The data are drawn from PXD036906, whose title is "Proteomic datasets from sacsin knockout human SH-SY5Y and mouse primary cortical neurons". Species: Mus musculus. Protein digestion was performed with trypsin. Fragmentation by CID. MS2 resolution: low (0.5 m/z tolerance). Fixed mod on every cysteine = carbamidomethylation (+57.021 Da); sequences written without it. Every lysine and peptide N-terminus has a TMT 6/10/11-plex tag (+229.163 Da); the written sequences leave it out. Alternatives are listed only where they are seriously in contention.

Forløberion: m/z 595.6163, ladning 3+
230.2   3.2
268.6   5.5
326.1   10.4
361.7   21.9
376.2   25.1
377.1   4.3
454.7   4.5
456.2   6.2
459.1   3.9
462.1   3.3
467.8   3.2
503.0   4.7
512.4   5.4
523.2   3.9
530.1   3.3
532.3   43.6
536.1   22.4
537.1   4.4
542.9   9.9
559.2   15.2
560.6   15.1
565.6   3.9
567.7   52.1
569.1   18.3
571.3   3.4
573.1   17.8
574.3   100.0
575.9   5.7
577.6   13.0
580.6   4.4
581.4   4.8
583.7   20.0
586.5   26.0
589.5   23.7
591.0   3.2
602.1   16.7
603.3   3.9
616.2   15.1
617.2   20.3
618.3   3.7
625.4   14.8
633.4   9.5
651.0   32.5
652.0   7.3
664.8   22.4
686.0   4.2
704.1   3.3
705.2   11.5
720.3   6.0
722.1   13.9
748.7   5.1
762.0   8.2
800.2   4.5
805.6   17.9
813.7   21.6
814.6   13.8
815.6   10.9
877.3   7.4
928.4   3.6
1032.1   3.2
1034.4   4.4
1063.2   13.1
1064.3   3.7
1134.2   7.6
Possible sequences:
1. SWVCDGEADCK, 0.99
Mass error: -0.2 ppm; Matched intensity: 59%; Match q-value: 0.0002; Source protein: Low-density lipoprotein receptor (Ldlr, P35951); Position in protein: 214-224; Order not shown by the fragments: S1-V3
Fragment matches:
574.3,a3
567.7,b8^2
532.3,b7^2
651.0,y3
376.2,y1
589.5,precursor-H2O^3
536.1,y2
361.7,y4^2
602.1,b3
616.2,b9-H2O^2
625.4,b9^2
722.1,y4
1063.2,b7
705.2,b10^2 or y4-NH3
326.1,y3^2
762.0,b4
1134.2,b8
877.3,b5
652.0,y3 M+1
268.6,y2^2
454.7,y6^2
537.1,y2 M+1
377.1,y1 M+1
523.2,b7-H2O^2
603.3,b3 M+1
1064.3,b7 M+1
704.1,y4-H2O
467.8,b6^2